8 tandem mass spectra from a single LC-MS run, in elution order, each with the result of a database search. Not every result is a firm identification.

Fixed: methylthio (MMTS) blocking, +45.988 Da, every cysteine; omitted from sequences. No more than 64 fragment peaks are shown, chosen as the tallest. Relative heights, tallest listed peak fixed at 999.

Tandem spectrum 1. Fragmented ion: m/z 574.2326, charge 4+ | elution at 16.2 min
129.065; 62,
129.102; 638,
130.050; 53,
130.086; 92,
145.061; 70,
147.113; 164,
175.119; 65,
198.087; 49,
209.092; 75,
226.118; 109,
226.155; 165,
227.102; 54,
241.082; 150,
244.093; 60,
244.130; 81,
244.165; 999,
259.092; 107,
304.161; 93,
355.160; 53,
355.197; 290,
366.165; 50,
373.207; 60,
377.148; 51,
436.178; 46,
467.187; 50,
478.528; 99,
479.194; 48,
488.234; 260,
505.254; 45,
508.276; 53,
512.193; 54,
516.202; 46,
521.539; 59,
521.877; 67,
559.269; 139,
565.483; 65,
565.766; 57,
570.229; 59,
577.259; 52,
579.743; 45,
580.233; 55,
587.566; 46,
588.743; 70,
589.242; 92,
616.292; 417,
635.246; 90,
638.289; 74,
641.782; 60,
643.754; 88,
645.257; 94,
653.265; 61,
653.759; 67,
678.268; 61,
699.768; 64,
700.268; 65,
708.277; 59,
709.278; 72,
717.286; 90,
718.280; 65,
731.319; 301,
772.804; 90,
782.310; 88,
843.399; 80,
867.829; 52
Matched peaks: 244.165: y2, 129.102: y1-18, 616.292: y6, 355.197: y3-18, 488.234: y4, 226.155: y2-18, 147.113: y1, 241.082: int EE-18, 559.269: y5, 226.118: b2-18, 259.092: int EE, 589.242: b9(2+), 130.086: y1-17, 244.130: b2, 638.289: b5, 709.278: b11-18(2+), 653.759: b10(2+), 718.280: b11(2+), 129.065: int GA, 244.093: int EN, 373.207: y3, 580.233: b9-18(2+), 227.102: b2-17, 355.160: b3-18, 479.194: b11(3+), 436.178: b10(3+), 516.202: b8-17(2+)
Ranked matches:
#1 DKEQHKEEEEEENGADEPK with an aluminium ion in place of three protons (+23.958 Da) (unlocalised), probability 90%

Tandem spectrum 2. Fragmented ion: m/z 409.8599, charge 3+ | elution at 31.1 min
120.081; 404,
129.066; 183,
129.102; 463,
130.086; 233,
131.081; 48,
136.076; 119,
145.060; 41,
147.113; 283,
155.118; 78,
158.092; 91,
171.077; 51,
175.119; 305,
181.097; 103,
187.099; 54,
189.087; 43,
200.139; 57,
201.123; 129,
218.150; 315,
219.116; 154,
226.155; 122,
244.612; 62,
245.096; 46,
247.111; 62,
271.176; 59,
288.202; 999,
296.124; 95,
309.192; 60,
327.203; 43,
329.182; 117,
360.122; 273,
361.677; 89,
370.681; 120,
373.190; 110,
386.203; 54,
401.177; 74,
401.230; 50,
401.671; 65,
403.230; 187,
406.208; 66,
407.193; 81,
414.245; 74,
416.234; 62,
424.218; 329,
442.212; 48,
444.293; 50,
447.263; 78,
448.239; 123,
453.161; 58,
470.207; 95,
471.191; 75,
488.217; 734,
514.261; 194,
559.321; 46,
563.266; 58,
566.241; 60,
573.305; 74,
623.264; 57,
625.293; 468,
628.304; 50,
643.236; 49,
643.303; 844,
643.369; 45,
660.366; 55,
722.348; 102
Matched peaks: 288.202: y2, 643.303: y5, 488.217: b4, 625.293: y5-18, 424.218: b4-64, 175.119: y1, 360.122: int PM[Oxidation]D, 514.261: y4, 403.230: y3, 226.155: b2, 370.681: y6(2+), 373.190: b3, 722.348: y6-18, 470.207: b4-18, 158.092: y1-17, 361.677: y6-18(2+), 471.191: b4-17, 244.612: b4(2+), 309.192: b3-64, 566.241: int PEE[Dehydrated]DL, 271.176: y2-17, 453.161: int DPEE[Dehydrated], 386.203: y3-17, 187.099: b3(2+), 245.096: int PM[Oxidation]
Ranked matches:
#1 KPM[Oxidation]DPEE[Dehydrated]DLR, probability 70%
#2 KPM[Oxidation]DPE[Dehydrated]EDLR, probability 15%

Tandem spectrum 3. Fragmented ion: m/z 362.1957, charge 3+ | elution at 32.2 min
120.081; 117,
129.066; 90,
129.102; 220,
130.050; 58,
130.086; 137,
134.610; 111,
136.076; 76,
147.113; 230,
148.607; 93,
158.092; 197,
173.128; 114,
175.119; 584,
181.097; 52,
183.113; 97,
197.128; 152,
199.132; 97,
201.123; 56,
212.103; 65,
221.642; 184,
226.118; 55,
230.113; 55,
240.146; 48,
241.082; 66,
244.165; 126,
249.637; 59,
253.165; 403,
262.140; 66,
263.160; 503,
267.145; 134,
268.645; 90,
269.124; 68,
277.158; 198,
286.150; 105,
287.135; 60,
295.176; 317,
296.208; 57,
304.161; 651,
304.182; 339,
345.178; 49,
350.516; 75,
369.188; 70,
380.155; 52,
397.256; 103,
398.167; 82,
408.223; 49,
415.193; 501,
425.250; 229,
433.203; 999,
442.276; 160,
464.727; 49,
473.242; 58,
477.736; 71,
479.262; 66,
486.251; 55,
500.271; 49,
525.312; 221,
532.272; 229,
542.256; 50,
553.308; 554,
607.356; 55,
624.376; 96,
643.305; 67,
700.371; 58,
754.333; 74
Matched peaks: 433.203: y3, 304.161: y2, 175.119: y1, 553.308: b4, 415.193: y3-18, 532.272: y4, 425.250: b3, 525.312: a4, 277.158: b4(2+), 158.092: y1-17, 286.150: y2-18, 397.256: a3, 148.607: b2(2+), 268.645: b4-17(2+), 643.305: y5-17, 287.135: y2-17, 473.242: y7(2+), 296.208: b2, 464.727: y7-17(2+), 408.223: b3-17
Ranked matches:
#1 [Delta:H(2)C(2)]-LREQVEER, probability 90%

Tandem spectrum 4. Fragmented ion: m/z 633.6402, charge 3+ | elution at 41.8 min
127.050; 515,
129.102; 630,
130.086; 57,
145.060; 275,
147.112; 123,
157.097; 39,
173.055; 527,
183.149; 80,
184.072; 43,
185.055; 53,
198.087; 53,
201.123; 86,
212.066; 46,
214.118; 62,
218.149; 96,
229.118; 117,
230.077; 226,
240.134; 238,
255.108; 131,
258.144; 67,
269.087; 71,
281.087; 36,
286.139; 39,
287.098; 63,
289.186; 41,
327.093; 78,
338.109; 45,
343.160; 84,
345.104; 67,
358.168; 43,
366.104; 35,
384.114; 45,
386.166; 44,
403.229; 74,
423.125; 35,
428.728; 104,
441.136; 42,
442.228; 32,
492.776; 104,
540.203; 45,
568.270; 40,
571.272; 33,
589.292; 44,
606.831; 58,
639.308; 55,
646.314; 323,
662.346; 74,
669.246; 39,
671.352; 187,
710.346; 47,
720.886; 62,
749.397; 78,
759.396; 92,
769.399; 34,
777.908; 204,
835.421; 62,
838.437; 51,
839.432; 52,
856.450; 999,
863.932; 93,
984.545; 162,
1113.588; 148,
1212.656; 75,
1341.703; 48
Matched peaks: 856.450: y9, 129.102: y1-18, 173.055: b2, 646.314: y7, 145.060: a2, 240.134: int EK-18, 230.077: b3, 777.908: y16(2+), 671.352: y13(2+), 984.545: y10, 1113.588: y11, 147.112: y1, 229.118: int VE, 428.728: y9(2+), 492.776: y10(2+), 218.149: y2, 863.932: y18(2+), 759.396: y8, 201.123: y2-17, 343.160: int GGVE, 749.397: y15(2+), 327.093: b4-18, 1212.656: y12, 403.229: y4, 662.346: y13-18(2+), 345.104: b4, 258.144: int EK, 287.098: int GDGG, 214.118: int GGV, 835.421: y17(2+), 720.886: y14(2+), 606.831: y12(2+), 130.086: y1-17, 838.437: y9-18, 1341.703: y13, 212.066: b3-18, 384.114: b5-18, 540.203: b7-18, 386.166: int ENAA, 589.292: y6, 441.136: b6-18, 289.186: y3, 568.270: int PIGGEN, 157.097: int GV, 669.246: b8-18, 286.139: int GVE, 769.399: y16-17(2+)
Ranked matches:
#1 GDGDGGVEVEKPIGGENAAK, probability 99%

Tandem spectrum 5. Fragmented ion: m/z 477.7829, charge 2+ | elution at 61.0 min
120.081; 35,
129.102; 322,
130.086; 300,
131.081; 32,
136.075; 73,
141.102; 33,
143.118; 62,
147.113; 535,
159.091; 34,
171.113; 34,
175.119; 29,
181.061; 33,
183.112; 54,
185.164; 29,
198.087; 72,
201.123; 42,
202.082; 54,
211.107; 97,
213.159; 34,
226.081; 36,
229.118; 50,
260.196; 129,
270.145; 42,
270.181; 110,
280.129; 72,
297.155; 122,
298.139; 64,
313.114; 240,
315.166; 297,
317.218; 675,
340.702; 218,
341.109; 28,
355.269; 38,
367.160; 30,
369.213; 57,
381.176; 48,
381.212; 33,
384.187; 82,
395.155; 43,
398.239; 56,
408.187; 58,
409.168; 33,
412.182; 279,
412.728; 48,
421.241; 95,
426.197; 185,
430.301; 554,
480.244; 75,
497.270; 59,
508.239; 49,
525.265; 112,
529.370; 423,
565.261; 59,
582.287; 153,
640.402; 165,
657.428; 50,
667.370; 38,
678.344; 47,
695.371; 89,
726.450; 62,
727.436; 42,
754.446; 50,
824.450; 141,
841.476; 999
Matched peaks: 841.476: y8, 317.218: y3, 430.301: y4, 147.113: y1, 529.370: y5, 129.102: y1-18, 130.086: y1-17, 412.182: int DS[Dehydrated]QV, 313.114: int DS[Dehydrated]Q, 426.197: b4, 640.402: y6-17, 824.450: y8-17, 260.196: y2, 297.155: int S[Dehydrated]QV, 525.265: b5, 270.181: int VIG, 211.107: b2-18, 421.241: y8(2+), 695.371: b7, 280.129: b3-18, 198.087: int S[Dehydrated]Q, 298.139: b3, 726.450: y7, 143.118: int IG-28, 497.270: a5, 408.187: b4-18, 398.239: int QVIG, 229.118: b2, 657.428: y6, 508.239: b5-17, 412.728: y8-17(2+), 678.344: b7-17, 201.123: a2, 270.145: a3, 171.113: int IG, 213.159: int VI, 409.168: b4-17, 185.164: int VI-28
Ranked matches:
#1 LDS[Dehydrated]QVIGLK, probability 65%
#2 LD[Dehydrated]SQVIGLK, probability 20%

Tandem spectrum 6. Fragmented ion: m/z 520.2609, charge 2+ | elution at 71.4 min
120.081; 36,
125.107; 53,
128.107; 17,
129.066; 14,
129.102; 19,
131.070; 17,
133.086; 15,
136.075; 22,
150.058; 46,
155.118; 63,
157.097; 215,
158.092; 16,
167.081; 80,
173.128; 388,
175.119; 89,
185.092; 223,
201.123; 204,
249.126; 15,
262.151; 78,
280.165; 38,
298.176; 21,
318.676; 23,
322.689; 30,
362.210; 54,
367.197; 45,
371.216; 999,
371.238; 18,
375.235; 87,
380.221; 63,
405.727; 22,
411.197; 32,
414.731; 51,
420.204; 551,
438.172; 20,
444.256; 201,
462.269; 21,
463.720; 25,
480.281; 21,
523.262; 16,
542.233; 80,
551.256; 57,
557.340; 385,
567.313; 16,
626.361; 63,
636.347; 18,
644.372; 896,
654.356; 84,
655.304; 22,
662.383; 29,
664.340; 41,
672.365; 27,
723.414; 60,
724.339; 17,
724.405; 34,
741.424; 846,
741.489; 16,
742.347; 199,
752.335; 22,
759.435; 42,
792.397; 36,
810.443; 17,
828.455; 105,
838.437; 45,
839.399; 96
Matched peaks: 371.216: y7-98(2+), 644.372: y6-98, 741.424: y7-98, 420.204: y7(2+), 173.128: a2, 557.340: y5-98, 185.092: int SP, 157.097: int SP-28, 201.123: b2, 444.256: y4-98, 742.347: y6, 828.455: y8-98, 839.399: y7, 175.119: y1, 375.235: y3, 542.233: y4, 167.081: int SP-18, 262.151: y2, 414.731: y8-98(2+), 367.197: b4-18, 280.165: b3-18, 411.197: y7-18(2+), 322.689: y6-98(2+), 463.720: y8(2+), 298.176: b3, 480.281: b5-18, 724.339: y6-18, 567.313: b6-98, 158.092: y1-17
Ranked matches:
#1 LSPSLS[Phospho]LSR, probability 98%

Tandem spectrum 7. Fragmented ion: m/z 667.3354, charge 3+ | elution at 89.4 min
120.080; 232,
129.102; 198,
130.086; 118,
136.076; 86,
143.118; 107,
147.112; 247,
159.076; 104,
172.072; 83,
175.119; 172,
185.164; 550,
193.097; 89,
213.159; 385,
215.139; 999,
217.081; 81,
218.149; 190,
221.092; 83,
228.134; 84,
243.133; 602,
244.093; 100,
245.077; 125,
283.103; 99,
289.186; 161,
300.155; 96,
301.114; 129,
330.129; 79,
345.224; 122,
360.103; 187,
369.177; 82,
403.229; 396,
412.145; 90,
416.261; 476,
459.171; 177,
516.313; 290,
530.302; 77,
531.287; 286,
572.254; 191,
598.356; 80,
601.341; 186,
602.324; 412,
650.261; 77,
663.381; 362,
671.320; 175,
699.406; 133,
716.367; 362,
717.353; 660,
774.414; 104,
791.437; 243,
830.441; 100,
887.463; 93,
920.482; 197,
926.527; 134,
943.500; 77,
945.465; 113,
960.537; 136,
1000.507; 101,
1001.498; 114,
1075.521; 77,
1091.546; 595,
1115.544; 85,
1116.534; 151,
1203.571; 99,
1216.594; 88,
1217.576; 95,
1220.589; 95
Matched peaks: 717.353: y7, 185.164: a2, 416.261: y4, 602.324: y6, 213.159: b2, 531.287: y5, 360.103: int DDE, 459.171: int VDDE, 671.320: b6, 175.119: y1, 345.224: y3, 1001.498: y11, 830.441: y8, 244.093: int N[Deamidated]AG, 300.155: int LDA, 887.463: y9, 1216.594: y13, 1115.544: y12, 228.134: int GGL, 172.072: int GGG, 330.129: int VDD
Ranked matches:
#1 VIVDDEITNGGGLDAN[Deamidated]AGLR, probability 95%

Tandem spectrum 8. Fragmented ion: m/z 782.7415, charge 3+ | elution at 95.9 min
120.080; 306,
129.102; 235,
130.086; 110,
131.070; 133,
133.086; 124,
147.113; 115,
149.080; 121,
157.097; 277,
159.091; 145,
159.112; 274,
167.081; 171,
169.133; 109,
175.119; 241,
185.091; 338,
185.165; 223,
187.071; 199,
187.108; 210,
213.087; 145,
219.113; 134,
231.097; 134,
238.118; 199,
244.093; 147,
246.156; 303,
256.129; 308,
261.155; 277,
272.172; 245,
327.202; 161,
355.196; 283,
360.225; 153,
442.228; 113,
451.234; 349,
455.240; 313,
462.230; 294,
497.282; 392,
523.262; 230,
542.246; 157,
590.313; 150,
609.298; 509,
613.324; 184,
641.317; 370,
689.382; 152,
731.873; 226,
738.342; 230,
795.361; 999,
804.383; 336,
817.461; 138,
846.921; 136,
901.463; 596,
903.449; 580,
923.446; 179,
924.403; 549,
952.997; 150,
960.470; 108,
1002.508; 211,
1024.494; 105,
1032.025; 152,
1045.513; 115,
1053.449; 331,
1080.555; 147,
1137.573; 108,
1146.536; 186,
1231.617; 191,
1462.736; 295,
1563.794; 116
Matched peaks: 903.449: y16(2+), 256.129: int PSA, 1462.736: y13, 462.230: y8(2+), 355.196: int PSAV, 261.155: y2, 159.112: a2, 129.102: y1-18, 731.873: y13(2+), 187.108: b2, 238.118: int PSA-18, 923.446: y8, 360.225: y3, 689.382: y6, 1032.025: y19(2+), 952.997: y17(2+), 590.313: y5, 1080.555: y20(2+), 846.921: y15(2+), 1563.794: y14, 147.113: y1, 442.228: b5, 130.086: y1-17, 1137.573: y10, 1024.494: y9
Ranked matches:
#1 VSPSAVIETPVEITPDVTEVNK + a sodium ion in place of a proton (+21.982 Da) (site open), probability 90%

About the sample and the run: Sampled organism(s): Marchantia polymorpha. The digesting enzyme was trypsin. Tandem mass spectra were obtained on Orbitrap Exploris 480 by means of HCD fragmentation.